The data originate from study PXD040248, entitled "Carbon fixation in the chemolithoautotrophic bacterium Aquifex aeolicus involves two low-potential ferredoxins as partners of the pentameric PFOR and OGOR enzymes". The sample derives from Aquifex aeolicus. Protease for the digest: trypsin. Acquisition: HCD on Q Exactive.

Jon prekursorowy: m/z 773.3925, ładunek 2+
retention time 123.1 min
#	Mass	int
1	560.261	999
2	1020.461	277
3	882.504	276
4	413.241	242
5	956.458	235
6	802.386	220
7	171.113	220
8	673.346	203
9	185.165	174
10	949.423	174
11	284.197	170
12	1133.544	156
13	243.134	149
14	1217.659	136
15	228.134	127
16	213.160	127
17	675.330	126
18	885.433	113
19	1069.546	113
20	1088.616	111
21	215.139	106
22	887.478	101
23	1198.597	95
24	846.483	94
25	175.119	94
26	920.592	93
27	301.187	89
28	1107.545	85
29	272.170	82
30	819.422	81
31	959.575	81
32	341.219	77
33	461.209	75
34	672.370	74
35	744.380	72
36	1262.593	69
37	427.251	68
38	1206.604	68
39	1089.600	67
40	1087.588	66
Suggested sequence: AVLELAM[Oxidation]EIPNC[Propionamide]R
Estimated probability: 0.70
Competing matches: none in contention
Identified fragments:
- y4+, 560.261
- y8+, 1020.461
- b4+, 413.241
- y8-CH4SO+, 956.458
- y6+, 802.386
- b2+, 171.113
- y5+, 673.346
- int(VL-CO), 185.165
- y7+, 949.423
- b3+, 284.197
- y9+, 1133.544
- int(LE), 243.134
- int(VL), 213.160
- y9-CH4SO+, 1069.546
- int(LE-CO), 215.139
- y1+, 175.119
- int(ELAM[Oxidation]), 461.209
- y10+, 1262.593